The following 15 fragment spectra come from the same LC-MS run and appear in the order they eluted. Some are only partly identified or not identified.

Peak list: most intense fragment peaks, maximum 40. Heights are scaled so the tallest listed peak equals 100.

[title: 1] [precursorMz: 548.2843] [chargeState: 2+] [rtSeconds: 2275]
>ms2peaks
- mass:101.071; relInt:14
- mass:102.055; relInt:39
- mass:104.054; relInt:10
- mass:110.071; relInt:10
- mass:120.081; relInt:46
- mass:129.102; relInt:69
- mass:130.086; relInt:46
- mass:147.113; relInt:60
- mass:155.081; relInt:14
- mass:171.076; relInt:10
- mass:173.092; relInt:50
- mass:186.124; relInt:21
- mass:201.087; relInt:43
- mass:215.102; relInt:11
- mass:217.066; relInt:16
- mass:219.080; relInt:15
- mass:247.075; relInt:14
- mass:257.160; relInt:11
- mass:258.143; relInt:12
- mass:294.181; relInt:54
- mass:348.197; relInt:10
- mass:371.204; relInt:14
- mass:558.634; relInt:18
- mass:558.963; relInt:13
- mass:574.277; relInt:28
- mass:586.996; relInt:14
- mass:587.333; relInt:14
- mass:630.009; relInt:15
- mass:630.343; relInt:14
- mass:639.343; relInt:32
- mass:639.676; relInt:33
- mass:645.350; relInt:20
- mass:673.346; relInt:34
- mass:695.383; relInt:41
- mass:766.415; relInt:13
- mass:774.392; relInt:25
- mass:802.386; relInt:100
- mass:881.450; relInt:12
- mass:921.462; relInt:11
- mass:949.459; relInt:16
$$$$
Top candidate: SRGCAVVEFK
Assignment confidence: 0.90
PTMs: none | Elemental formula: C47H78N14O14S | Calculated mass: 1094.5543 Da | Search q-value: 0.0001 | Measured neutral mass: 1094.554 Da
Peak labels:
ion	m/z
immonium E	102.055
immonium F	120.081
y1-H2O	129.102
y1-NH3	130.086
y1	147.113
y2	294.181
b6	574.277
a7	645.350
b7	673.346
a8	774.392
b8	802.386
a9	921.462
b9	949.459

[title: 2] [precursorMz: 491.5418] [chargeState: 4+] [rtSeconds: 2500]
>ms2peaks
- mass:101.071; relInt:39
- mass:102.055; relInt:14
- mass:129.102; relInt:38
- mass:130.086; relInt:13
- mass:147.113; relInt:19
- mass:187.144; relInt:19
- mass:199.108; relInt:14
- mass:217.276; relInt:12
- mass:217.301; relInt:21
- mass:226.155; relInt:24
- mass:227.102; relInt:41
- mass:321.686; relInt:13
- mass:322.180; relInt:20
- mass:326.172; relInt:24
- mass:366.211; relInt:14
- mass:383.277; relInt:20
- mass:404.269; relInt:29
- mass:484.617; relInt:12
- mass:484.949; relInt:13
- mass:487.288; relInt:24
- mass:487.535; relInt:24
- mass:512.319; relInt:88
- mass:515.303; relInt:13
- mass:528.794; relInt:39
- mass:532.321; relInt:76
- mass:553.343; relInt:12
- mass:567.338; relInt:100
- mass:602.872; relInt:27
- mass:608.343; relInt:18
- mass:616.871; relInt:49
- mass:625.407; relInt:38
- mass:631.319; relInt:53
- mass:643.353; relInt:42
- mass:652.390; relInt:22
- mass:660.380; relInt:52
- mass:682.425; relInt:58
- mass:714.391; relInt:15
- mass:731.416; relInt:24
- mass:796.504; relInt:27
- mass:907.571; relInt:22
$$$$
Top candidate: RLLELGPKPEVAQQTRK
Assignment confidence: 0.99
PTMs: none | Elemental formula: C86H151N27O25 | Calculated mass: 1962.1374 Da | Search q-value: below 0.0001 | Measured neutral mass: 1962.138 Da
Peak labels:
ion	m/z
immonium Q	101.071
immonium E	102.055
y1-H2O	129.102
y1-NH3	130.086
y1	147.113
int PE-CO	199.108
int PK	226.155
int PE	227.102
y5-H2O++	321.686
y5-NH3++	322.180
int PEV	326.172
y6++	366.211
b3	383.277
y13+++	484.617
y13+++ 13C	484.949
precursor-NH3++++	487.288
precursor-NH3++++ 13C	487.535
b4	512.319
y9++	528.794
y4	532.321
b10++	567.338
b11++	616.871
b5	625.407
y5-NH3	643.353
b12++	652.390
y5	660.380
b6	682.425
y6-NH3	714.391
y6	731.416
b8	907.571

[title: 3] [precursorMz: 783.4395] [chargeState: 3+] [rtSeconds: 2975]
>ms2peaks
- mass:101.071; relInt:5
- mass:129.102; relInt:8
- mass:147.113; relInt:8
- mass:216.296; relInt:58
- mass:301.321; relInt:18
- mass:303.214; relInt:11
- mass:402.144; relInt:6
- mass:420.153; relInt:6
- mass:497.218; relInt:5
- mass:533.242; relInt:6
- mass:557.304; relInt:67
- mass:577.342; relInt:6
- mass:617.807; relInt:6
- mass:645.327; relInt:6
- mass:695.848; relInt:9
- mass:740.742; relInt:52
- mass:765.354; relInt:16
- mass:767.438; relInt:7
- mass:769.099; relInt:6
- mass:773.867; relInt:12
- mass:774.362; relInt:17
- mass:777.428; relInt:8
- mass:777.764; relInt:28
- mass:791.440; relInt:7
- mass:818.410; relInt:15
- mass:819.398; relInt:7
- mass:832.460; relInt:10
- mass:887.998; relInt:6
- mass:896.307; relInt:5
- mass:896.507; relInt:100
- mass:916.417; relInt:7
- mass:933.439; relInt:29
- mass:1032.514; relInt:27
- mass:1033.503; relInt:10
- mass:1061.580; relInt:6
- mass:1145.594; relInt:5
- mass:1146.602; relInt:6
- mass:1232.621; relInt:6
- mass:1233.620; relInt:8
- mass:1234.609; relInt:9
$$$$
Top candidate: ARLTDPIPTTETSIAPRQRPK
Assignment confidence: 0.60
Measured neutral mass: 2347.297 Da
Peak labels:
ion	m/z
immonium Q	101.071
y1-H2O	129.102
y1	147.113
b5	557.304
y10++	577.342
b7	767.438
precursor-NH3+++	777.764
y14++	791.440
y16-NH3++	887.998
y16++	896.507

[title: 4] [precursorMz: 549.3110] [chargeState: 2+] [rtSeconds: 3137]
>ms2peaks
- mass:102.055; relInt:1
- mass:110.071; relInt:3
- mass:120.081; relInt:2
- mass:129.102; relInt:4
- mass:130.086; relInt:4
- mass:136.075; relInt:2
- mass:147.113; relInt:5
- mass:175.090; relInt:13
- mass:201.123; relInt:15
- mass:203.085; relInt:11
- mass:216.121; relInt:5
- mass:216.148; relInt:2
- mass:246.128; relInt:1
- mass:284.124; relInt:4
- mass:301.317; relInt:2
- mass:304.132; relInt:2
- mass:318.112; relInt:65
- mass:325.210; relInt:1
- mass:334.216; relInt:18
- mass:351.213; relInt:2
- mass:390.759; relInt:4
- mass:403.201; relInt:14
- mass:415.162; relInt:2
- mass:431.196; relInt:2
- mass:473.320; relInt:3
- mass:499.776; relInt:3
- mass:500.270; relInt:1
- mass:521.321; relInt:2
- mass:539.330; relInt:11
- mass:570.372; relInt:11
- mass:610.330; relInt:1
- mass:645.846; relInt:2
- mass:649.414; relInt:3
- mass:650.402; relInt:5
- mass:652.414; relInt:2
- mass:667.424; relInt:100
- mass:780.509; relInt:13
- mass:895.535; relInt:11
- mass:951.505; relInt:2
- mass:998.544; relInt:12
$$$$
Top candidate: EMGIPLGPRK
Assignment confidence: 0.90
PTMs: none | Elemental formula: C48H84N14O13S | Calculated mass: 1096.6063 Da | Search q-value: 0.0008 | Measured neutral mass: 1096.607 Da
Peak labels:
ion	m/z
a1	102.055
y1-H2O	129.102
y1-NH3	130.086
y1	147.113
b3	318.112
y6++	334.216
y7++	390.759
a4	403.201
b4	431.196
int PLGPR	521.321
y5	570.372
y6-NH3	650.402
y6	667.424
y7	780.509
b9	951.505

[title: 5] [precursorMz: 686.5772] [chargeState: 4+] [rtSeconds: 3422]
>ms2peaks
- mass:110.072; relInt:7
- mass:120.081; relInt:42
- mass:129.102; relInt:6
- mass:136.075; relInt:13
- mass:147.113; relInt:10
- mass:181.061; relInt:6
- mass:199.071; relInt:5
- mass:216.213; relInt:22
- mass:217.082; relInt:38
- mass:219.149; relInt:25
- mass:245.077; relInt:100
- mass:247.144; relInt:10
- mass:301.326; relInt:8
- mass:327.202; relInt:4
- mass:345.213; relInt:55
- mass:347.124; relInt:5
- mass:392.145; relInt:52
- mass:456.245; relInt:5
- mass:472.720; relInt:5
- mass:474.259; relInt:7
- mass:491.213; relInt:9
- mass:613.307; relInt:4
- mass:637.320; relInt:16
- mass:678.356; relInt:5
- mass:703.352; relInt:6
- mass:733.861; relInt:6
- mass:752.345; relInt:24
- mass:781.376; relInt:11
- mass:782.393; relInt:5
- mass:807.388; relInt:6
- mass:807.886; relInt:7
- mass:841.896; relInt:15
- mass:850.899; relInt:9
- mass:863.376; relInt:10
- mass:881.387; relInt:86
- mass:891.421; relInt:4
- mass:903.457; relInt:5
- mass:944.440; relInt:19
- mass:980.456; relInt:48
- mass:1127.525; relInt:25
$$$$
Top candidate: GFRGGLDVTHGQTGTESVYCNFRNK
Assignment confidence: 0.90
PTMs: none | Elemental formula: C117H179N37O38S | Calculated mass: 2742.2932 Da | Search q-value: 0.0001 | Measured neutral mass: 2742.280 Da
Peak labels:
ion	m/z
immonium H	110.072
immonium F	120.081
y1-H2O	129.102
immonium Y	136.075
y1	147.113
y7++	472.720
b12++	613.307
b7	703.352
b15-H2O++	733.861
y6	781.376
b16++	807.388
b16++ 13C	807.886
b17-H2O++	841.896
b17++	850.899
b18-H2O++	891.421
b9	903.457
y7	944.440

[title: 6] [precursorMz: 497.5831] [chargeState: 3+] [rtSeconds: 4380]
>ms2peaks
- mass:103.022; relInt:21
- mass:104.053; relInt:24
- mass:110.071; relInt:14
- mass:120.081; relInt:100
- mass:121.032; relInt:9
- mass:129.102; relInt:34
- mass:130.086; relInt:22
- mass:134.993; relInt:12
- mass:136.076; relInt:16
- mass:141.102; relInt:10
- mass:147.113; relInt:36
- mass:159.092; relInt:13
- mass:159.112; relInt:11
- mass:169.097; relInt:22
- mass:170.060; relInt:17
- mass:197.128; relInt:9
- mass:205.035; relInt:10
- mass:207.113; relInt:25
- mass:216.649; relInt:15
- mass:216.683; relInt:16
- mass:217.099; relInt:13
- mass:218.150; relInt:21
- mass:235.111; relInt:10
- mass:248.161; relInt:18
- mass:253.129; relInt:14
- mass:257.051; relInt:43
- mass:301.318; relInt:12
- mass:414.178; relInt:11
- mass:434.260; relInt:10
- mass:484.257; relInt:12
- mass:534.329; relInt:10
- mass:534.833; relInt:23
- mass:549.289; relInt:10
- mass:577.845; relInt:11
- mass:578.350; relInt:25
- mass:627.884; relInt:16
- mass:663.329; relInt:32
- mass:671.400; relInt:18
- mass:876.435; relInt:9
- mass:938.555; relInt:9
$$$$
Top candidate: LCVPAMNVNDSVTK
Assignment confidence: 0.99
PTMs: none | Elemental formula: C62H107N17O21S2 | Calculated mass: 1489.7269 Da | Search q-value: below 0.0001 | Measured neutral mass: 1489.727 Da
Peak labels:
ion	m/z
immonium M	104.053
y1-H2O	129.102
y1-NH3	130.086
y1	147.113
b2	217.099
y2	248.161
int PAMN	414.178
y4	434.260
b5	484.257
y5	549.289
y6	663.329
y8	876.435

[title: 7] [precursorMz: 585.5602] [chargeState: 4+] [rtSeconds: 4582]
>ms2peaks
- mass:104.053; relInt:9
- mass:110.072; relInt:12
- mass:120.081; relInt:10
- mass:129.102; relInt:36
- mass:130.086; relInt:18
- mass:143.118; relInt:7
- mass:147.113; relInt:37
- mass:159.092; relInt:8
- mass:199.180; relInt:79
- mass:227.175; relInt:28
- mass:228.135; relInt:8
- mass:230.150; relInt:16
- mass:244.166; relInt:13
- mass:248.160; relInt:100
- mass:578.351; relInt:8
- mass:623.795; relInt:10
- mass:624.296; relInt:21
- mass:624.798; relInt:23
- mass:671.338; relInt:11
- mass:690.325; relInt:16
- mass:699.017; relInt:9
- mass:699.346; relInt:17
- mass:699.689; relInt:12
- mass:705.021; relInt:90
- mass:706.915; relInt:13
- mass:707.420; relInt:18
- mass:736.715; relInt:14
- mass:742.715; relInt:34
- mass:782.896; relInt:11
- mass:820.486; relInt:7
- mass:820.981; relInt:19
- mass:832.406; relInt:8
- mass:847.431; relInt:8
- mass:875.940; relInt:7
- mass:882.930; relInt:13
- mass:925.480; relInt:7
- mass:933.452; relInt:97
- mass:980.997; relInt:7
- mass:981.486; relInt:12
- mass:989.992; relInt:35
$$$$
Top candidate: ILTTGFSRMSERQVALWDTK
Assignment confidence: 0.90
PTMs: none | Elemental formula: C103H167N29O31S | Calculated mass: 2338.2104 Da | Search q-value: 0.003 | Measured neutral mass: 2338.212 Da
Peak labels:
ion	m/z
immonium M	104.053
immonium F	120.081
y1-H2O	129.102
y1-NH3	130.086
y1	147.113
immonium W	159.092
a2	199.180
b2	227.175
int QV	228.135
y2-H2O	230.150
y2	248.160
y17+++	671.338
y18+++	705.021
y19+++	742.715

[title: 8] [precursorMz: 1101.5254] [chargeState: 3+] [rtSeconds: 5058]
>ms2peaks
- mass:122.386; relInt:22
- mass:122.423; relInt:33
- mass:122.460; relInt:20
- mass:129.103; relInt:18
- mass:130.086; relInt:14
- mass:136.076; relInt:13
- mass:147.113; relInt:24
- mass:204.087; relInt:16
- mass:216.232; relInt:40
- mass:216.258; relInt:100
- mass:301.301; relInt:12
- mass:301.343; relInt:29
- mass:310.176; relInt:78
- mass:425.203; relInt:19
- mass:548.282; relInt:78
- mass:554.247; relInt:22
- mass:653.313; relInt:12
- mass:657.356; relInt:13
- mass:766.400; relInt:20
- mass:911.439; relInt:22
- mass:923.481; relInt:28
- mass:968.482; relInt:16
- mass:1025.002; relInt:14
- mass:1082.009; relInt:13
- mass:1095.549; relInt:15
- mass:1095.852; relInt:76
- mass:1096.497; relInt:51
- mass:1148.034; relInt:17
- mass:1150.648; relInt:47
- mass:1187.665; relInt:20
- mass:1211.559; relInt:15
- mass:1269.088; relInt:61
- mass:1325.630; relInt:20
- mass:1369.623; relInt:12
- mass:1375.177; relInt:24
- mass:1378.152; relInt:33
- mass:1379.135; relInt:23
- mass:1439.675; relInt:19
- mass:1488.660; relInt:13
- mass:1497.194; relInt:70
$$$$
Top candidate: RYLDGLTAERTSQNSELNNMQDLVEDYK
Assignment confidence: 0.90
PTMs: none | Elemental formula: C138H220N40O52S | Calculated mass: 3301.5521 Da | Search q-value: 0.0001 | Measured neutral mass: 3301.554 Da
Peak labels:
ion	m/z
y1-H2O	129.103
y1-NH3	130.086
immonium Y	136.076
y1	147.113
y2	310.176
y3	425.203
b4	548.282
y4	554.247
y5	653.313
y6	766.400
b16++	911.439
b18++	1025.002
precursor-NH3+++	1095.852
b22++	1269.088
b23++	1325.630
y24-NH3++	1369.623
y24++	1378.152
b25++	1439.675
b26++	1497.194

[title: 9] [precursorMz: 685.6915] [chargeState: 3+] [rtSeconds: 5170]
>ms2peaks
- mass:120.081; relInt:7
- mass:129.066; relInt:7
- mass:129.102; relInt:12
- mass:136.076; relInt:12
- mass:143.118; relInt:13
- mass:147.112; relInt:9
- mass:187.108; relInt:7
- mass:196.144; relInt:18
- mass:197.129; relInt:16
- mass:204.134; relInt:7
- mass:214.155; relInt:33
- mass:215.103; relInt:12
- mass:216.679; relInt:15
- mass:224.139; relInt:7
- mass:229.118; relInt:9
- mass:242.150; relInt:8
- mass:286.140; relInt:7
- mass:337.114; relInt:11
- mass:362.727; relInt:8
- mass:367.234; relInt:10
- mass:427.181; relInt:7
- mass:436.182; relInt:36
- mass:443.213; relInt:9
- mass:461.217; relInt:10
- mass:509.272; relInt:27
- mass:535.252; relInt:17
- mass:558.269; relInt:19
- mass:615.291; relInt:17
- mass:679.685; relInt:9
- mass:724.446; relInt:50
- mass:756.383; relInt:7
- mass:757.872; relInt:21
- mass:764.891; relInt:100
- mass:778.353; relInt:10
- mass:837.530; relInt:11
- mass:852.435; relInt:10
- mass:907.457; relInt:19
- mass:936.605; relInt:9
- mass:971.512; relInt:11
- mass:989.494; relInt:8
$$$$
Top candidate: QIGIDPPRGVLMYGPPGCGK
Assignment confidence: 0.90
PTMs: none | Elemental formula: C91H147N25O25S2 | Calculated mass: 2054.0441 Da | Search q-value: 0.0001 | Measured neutral mass: 2054.053 Da
Peak labels:
ion	m/z
y1-H2O	129.102
immonium Y	136.076
y1	147.112
y2-NH3	187.108
y2	204.134
a2	214.155
b2-H2O	224.139
int ID	229.118
b2	242.150
int GID	286.140
y5	461.217
b5-H2O	509.272
y6	558.269
y7	615.291
precursor-H2O+++	679.685
y15-NH3++	756.383
y15++	764.891
y8	778.353
y18++	907.457

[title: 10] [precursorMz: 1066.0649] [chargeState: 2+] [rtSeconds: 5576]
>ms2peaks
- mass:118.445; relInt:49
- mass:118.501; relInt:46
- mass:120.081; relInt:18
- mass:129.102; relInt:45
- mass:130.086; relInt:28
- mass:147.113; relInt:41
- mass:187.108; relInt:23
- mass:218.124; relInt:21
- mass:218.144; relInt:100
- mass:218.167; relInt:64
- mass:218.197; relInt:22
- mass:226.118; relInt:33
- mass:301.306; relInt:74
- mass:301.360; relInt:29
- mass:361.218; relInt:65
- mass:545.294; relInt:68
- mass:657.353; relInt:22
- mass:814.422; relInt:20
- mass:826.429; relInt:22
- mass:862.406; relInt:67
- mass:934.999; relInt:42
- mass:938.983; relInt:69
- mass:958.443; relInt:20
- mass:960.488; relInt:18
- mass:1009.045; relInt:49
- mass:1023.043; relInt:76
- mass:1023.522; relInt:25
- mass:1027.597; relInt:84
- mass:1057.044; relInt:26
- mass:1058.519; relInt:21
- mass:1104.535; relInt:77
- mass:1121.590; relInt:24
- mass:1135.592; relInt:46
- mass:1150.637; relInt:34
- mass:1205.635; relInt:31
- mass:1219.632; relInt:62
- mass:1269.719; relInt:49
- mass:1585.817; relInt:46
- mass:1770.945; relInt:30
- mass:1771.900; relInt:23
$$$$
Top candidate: YVPRAILVDLEPGTMDSVR
Assignment confidence: 0.60
Measured neutral mass: 2130.115 Da
Peak labels:
ion	m/z
y3	361.218
y8	862.406
y17++	934.999
b9	1027.597
precursor-H2O++	1057.044
y10	1104.535
b11	1269.719

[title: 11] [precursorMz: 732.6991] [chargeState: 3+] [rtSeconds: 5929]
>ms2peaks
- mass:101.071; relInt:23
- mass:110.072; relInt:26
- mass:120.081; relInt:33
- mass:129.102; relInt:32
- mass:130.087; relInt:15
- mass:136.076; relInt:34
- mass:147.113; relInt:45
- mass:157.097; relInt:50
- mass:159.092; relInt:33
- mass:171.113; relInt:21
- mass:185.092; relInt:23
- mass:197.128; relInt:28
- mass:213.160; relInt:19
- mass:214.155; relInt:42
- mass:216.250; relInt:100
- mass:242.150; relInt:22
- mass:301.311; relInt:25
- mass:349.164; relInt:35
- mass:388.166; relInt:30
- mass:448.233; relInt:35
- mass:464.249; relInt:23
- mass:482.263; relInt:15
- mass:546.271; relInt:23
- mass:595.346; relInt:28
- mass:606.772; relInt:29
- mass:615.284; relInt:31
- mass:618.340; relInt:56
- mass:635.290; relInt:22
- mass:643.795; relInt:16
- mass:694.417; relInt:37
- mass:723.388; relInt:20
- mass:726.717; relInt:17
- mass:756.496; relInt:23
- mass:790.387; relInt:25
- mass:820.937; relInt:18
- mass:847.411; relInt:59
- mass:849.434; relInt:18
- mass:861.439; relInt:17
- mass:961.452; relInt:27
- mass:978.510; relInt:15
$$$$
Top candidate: SPPTVLVICGPGNNGGDGLVCAR
Assignment confidence: 0.99
PTMs: none | Elemental formula: C92H154N28O30S2 | Calculated mass: 2195.0827 Da | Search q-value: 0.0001 | Measured neutral mass: 2195.075 Da
Peak labels:
ion	m/z
a2	157.097
int GL	171.113
b2	185.092
int VL	213.160
y3	349.164
y4	448.233
b5-H2O	464.249
b5	482.263
b6	595.346
y13-NH3++	606.772
y13++	615.284
y6	618.340
y14-NH3++	635.290
y14++	643.795
b7	694.417
y8	790.387
y9	847.411
y10	961.452

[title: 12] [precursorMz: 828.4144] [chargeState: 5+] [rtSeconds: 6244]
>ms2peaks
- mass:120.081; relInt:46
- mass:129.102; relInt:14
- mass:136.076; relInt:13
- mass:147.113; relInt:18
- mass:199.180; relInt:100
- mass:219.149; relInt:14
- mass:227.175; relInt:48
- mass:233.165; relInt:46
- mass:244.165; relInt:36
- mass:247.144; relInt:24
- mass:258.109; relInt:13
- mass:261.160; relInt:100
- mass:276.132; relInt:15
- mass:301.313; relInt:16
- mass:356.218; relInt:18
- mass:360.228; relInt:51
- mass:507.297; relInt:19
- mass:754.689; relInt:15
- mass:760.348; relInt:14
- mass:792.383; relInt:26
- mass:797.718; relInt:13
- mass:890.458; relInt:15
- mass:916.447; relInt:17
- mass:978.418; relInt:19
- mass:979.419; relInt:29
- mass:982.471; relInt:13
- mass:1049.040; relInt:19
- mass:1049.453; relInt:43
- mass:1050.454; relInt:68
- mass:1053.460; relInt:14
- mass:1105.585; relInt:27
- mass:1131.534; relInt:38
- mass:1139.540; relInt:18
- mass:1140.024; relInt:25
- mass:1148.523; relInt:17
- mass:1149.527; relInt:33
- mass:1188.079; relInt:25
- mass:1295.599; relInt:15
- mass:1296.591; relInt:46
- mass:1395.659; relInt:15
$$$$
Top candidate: LLEMNLM(+15.99)HAPQVADAILGNQMFTHYDRAHIAQLCEK
Assignment confidence: 0.35
Alternatives: LLEM(+15.99)NLMHAPQVADAILGNQMFTHYDRAHIAQLCEK, probability 0.25
The doubt is over which residue is modified.
Measured neutral mass: 4137.036 Da
Peak labels for the leading candidate:
ion	m/z
immonium F	120.081
y1-H2O	129.102
immonium Y	136.076
y1	147.113
a2	199.180
b2	227.175
int ADA	258.109
b3	356.218
y19+++	754.689
y13++	792.383
y15++	916.447
y19++	1131.534
y20++	1188.079
Looks chimeric with: FLVFVANFDENDPK, charge 2, m/z 827.91; its peaks: y2 244.165, b2 261.160, b3 360.228, b4 507.297, y8 978.418, y9 1049.453, y10 1148.523

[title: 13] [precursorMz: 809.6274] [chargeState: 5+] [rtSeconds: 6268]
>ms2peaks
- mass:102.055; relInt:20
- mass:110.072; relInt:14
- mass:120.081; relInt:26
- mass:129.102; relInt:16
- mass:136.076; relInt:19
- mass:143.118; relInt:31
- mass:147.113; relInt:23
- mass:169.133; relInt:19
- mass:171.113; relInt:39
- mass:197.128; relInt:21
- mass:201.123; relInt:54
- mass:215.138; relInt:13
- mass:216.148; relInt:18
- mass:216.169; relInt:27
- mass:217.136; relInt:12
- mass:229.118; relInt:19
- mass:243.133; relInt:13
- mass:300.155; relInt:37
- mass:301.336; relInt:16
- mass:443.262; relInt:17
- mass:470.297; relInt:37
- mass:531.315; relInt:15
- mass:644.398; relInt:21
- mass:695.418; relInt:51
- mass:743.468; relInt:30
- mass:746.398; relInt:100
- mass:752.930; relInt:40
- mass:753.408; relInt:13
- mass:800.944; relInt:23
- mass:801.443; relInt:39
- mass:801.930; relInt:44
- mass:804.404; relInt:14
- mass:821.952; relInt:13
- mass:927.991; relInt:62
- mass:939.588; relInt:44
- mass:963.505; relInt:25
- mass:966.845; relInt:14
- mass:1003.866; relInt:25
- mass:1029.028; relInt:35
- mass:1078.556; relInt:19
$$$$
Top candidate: GLEVTAYSPLGSSDRAWRHPDEPVLLEEPVVLALAEK
Assignment confidence: 0.60
Measured neutral mass: 4043.101 Da
Peak labels:
ion	m/z
immonium E	102.055
immonium H	110.072
y1-H2O	129.102
immonium Y	136.076
a2	143.118
y1	147.113
b2	171.113
b3	300.155
y9++	470.297
y5	531.315
y6	644.398
y7	743.468
y9	939.588

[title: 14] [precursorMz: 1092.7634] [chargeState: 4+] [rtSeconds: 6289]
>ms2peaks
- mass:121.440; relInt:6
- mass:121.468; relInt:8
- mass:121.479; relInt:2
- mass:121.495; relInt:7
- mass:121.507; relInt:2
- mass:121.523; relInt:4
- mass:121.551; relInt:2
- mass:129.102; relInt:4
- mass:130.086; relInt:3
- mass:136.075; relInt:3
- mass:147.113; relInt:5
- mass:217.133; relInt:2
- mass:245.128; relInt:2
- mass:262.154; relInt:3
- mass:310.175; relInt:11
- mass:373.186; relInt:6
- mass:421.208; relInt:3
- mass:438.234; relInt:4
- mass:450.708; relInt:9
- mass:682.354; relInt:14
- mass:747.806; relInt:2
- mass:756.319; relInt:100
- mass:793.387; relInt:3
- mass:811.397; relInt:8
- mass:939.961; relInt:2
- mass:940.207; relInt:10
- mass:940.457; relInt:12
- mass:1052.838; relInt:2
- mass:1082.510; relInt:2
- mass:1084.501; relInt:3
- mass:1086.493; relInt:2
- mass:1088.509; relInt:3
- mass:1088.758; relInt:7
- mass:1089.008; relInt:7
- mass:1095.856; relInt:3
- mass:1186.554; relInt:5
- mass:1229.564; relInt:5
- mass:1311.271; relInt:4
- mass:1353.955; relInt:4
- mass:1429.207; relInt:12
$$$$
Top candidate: GYFEDRRPSANCDPYAVTEAIVRTCLLNETGDEPFQYK
Assignment confidence: 0.60
Measured neutral mass: 4367.024 Da
Peak labels:
ion	m/z
y1-H2O	129.102
y1-NH3	130.086
immonium Y	136.075
y1	147.113
int PF-CO	217.133
int PF	245.128
y2	310.175
int PFQ	373.186
y3-NH3	421.208
y3	438.234
y5	682.354
b13-NH3++	747.806
b13++	756.319
y6-H2O	793.387
y6	811.397
y9	1084.501
precursor-NH3++++	1088.509
precursor-NH3++++ 13C	1088.758
precursor-NH3++++ 13C2	1089.008
b32+++	1186.554
b33+++	1229.564
y25++	1429.207

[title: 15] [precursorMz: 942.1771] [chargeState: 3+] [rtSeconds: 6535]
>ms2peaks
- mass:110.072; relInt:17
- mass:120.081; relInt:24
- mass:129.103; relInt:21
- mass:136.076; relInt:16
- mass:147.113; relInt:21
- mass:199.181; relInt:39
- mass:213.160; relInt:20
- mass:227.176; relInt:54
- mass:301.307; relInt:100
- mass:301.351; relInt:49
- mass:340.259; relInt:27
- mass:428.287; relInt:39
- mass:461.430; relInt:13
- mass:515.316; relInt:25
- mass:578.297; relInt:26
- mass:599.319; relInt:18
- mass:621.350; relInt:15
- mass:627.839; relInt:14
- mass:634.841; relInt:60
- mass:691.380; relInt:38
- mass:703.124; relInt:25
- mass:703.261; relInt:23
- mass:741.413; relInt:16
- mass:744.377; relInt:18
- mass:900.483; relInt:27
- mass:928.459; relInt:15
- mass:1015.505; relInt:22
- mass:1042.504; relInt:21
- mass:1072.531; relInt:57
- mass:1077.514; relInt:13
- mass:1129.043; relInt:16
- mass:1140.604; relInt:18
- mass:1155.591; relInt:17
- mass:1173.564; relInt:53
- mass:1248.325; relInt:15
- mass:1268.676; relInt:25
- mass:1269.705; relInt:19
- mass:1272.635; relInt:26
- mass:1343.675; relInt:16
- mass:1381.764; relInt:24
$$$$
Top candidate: LVIVESCQRLGAIVAVTGDGVNDSPALK
Assignment confidence: 0.90
PTMs: none | Elemental formula: C122H210N34O40S | Calculated mass: 2823.5164 Da | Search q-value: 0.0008 | Measured neutral mass: 2823.509 Da
Peak labels:
ion	m/z
y1-H2O	129.103
y1	147.113
b2	213.160
y4	428.287
y5	515.316
y7	744.377
y9	900.483
y10	1015.505
y11	1072.531
b23++	1155.591
y12	1173.564
b12	1269.705
y13	1272.635
y14	1343.675

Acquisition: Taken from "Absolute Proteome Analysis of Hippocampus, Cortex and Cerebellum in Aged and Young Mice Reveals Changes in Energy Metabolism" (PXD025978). Source organism: Mus musculus. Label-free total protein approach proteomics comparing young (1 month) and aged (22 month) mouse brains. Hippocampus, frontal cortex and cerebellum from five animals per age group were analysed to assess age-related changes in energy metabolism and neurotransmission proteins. Conditions of this sample: strain: C57BL/10J; extract: SDS lysate, MED FASP LysC and trypsin digest. Proteolysis was carried out with trypsin. Mass spectrometer: Q Exactive HF. Fragmentation method: HCD.